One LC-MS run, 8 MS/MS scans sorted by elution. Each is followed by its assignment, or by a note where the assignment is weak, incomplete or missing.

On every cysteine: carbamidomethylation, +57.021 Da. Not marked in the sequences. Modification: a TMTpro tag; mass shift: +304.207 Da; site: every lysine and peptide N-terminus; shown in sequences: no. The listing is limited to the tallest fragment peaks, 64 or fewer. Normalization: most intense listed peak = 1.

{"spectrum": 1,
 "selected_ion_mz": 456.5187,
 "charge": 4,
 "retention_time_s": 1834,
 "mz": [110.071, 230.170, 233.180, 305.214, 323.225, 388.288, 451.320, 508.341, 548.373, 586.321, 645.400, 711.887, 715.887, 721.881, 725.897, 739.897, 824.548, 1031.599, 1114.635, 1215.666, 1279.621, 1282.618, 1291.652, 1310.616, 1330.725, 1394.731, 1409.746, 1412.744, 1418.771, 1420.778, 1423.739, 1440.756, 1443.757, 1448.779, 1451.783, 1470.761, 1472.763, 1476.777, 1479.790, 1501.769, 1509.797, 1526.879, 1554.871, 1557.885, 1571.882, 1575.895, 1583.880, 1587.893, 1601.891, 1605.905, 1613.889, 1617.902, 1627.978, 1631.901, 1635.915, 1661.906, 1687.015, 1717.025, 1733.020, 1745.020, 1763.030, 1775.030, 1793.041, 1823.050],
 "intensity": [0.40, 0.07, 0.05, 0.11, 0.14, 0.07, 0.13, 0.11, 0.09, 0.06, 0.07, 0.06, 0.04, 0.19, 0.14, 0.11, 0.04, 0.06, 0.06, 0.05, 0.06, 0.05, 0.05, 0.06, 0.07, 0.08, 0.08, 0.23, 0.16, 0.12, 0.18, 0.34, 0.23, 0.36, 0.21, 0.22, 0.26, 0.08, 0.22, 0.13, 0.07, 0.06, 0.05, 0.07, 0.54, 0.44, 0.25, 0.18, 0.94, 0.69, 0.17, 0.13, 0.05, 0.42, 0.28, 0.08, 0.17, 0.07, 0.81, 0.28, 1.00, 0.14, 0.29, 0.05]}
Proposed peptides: no confident match
Precursor neutral mass: 1822.046 Da

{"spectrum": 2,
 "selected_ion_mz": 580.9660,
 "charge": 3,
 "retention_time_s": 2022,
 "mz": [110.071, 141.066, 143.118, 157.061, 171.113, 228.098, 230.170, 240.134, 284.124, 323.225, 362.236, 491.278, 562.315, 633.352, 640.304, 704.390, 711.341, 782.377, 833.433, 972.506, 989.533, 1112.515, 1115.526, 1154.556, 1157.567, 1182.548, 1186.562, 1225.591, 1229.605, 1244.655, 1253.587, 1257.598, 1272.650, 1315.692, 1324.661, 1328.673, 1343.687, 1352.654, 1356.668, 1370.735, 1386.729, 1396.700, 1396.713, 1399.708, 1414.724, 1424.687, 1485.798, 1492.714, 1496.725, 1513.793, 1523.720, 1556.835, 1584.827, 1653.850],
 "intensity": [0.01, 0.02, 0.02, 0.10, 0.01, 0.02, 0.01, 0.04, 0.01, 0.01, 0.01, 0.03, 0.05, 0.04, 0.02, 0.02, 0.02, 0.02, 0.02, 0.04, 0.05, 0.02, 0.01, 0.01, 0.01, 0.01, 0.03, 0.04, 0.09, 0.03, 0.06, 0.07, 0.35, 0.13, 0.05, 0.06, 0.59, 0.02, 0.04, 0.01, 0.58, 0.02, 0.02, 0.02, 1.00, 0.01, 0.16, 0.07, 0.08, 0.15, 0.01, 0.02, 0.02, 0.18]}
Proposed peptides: unknown
Precursor neutral mass: 1739.876 Da

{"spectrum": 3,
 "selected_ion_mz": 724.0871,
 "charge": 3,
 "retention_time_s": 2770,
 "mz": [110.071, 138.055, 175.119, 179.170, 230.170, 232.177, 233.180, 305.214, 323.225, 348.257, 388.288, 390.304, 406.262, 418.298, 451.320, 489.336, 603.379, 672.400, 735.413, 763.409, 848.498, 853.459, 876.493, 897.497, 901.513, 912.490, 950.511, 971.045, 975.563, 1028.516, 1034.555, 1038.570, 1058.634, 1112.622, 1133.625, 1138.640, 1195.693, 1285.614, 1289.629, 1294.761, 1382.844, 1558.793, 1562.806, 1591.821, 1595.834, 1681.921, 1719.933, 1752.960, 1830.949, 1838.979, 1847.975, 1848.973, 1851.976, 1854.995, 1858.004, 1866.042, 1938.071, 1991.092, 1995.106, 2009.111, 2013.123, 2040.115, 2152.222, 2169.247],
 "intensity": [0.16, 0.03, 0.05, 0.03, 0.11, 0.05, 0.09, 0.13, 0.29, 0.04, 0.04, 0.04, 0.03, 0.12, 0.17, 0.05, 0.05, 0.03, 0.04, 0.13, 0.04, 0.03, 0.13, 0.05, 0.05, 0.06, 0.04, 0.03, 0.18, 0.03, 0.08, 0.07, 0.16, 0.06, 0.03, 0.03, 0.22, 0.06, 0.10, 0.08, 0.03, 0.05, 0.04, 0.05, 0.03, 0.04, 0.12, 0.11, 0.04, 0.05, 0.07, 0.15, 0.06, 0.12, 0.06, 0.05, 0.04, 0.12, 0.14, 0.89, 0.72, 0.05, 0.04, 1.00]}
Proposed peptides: unassigned
Precursor neutral mass: 2169.239 Da

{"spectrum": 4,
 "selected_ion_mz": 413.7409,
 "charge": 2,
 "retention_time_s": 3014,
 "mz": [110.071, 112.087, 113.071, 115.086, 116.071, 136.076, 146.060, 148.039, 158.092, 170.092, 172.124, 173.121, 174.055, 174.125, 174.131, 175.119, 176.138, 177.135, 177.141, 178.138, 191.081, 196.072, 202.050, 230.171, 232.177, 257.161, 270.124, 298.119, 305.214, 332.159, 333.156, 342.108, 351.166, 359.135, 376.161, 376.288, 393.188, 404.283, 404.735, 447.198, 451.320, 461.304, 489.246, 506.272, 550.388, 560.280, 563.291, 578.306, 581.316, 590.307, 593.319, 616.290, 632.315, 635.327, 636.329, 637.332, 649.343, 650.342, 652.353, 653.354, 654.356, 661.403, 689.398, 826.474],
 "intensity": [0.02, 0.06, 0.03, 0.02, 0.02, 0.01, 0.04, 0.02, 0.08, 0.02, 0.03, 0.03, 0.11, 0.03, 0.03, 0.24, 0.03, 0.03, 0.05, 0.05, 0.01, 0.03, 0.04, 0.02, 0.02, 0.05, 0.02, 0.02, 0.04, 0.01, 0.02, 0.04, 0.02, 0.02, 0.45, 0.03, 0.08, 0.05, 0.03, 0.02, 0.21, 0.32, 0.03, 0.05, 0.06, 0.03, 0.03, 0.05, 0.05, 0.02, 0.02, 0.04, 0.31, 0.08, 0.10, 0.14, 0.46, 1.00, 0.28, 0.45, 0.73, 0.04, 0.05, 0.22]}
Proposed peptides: no peptide assigned
Precursor neutral mass: 825.467 Da

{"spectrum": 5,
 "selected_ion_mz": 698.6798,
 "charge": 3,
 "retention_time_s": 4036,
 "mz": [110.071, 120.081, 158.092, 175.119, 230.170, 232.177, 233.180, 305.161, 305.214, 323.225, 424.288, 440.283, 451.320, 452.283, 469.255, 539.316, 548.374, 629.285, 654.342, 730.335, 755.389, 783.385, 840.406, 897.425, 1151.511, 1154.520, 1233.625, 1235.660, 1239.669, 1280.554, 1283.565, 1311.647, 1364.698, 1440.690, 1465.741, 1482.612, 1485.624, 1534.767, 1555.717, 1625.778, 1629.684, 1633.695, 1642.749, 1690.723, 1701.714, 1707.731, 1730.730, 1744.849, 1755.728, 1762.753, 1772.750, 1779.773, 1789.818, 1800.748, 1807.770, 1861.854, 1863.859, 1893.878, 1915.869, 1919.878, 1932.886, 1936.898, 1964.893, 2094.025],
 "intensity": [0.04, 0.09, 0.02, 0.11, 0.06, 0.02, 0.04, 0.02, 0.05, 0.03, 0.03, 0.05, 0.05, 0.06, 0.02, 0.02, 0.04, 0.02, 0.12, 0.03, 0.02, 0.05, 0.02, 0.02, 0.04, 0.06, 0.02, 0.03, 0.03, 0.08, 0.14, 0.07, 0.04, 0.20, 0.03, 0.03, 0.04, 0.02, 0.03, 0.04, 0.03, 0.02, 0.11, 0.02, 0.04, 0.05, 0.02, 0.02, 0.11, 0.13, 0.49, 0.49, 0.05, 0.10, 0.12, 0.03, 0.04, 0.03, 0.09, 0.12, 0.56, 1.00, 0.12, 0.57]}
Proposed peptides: no reliable match
Precursor neutral mass: 2093.018 Da

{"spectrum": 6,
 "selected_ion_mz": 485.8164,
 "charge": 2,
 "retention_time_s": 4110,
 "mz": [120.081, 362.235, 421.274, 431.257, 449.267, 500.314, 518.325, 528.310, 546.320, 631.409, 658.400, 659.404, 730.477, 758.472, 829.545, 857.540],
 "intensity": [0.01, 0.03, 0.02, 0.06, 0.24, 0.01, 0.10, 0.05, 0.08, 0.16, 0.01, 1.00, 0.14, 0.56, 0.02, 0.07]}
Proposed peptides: no peptide assigned
Precursor neutral mass: 969.618 Da

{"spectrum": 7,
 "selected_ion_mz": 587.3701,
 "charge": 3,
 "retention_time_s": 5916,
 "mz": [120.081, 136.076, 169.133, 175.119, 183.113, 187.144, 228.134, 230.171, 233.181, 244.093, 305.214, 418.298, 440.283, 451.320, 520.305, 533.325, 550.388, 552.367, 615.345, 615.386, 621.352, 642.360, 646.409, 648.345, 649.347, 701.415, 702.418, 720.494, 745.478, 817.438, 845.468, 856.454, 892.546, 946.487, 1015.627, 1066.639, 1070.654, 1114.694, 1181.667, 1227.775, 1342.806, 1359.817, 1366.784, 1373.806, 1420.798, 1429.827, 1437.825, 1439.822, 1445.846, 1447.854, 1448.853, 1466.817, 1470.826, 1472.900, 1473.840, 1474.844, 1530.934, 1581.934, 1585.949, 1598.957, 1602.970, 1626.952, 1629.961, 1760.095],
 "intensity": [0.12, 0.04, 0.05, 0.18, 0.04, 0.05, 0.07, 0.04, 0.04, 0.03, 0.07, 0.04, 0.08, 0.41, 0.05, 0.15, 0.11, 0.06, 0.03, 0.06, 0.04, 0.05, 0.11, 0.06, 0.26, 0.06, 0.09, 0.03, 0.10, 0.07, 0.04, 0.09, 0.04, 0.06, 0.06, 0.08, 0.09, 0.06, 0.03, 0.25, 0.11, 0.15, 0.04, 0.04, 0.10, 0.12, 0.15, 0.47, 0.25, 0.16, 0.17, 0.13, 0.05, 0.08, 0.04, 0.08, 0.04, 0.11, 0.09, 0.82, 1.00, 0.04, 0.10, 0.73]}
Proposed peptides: no reliable match
Precursor neutral mass: 1759.088 Da

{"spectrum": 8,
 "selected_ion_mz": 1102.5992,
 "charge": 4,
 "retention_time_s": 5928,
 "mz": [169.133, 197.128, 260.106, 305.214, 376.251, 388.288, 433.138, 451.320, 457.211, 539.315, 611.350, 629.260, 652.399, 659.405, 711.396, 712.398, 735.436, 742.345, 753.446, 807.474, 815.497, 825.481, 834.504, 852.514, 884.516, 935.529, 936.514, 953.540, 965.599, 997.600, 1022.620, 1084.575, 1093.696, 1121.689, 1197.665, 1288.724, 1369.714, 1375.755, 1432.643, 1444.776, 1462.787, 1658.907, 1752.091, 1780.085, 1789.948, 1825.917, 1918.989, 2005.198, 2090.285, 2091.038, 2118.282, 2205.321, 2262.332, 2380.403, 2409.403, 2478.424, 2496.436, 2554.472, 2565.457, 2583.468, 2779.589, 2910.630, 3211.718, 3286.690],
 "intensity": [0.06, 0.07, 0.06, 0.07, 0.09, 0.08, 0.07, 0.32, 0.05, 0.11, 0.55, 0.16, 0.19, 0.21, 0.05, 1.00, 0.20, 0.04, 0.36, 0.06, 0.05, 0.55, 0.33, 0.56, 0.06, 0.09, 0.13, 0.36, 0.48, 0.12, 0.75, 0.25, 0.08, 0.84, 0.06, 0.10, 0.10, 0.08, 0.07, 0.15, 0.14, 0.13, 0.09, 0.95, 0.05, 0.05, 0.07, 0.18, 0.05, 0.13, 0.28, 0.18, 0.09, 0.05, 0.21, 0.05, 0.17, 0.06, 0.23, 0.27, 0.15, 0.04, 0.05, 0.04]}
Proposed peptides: unknown
Precursor neutral mass: 4406.368 Da

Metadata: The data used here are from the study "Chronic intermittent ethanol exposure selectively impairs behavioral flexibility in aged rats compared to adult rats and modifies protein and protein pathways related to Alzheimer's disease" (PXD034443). Sample organism: Rattus norvegicus. The sample: material: hippocampus; time: aged (70 weeks old at start); tmt mix: ethanol gavage and water gavage rats; fraction: 16. Digest: trypsin. The experiment used Q Exactive HF as its mass spectrometer.